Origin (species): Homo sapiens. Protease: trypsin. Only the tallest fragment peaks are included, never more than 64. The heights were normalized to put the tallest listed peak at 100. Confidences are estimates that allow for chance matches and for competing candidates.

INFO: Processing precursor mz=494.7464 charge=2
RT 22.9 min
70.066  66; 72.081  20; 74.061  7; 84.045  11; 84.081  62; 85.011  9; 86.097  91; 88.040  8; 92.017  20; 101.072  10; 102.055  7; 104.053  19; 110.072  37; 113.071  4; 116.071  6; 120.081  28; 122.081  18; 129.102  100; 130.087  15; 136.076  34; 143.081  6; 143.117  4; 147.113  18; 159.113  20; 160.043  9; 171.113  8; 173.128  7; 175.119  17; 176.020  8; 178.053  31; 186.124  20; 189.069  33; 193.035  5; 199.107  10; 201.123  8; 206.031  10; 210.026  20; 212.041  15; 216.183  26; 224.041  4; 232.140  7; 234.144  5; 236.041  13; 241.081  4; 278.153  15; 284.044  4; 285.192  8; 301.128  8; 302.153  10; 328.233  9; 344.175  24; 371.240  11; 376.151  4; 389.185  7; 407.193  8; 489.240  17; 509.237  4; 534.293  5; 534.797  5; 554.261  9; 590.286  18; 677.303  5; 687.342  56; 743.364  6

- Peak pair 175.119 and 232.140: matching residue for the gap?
  The peaks are 57.021 apart, matching glycine (G) with residue mass 57.021.

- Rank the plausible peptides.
  MGLPTGAEGR, 0.99

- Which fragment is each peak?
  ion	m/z
immonium L/I	86.097
immonium P	70.066
y7	687.342
b2	189.069
y7^2	344.175
immonium M	104.053
y6	590.286
y5	489.240
y1	175.119
immonium E-H2O	84.045
b3	302.153
immonium E	102.055
y2	232.140
immonium T	74.061

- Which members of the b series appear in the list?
  b2 and b3.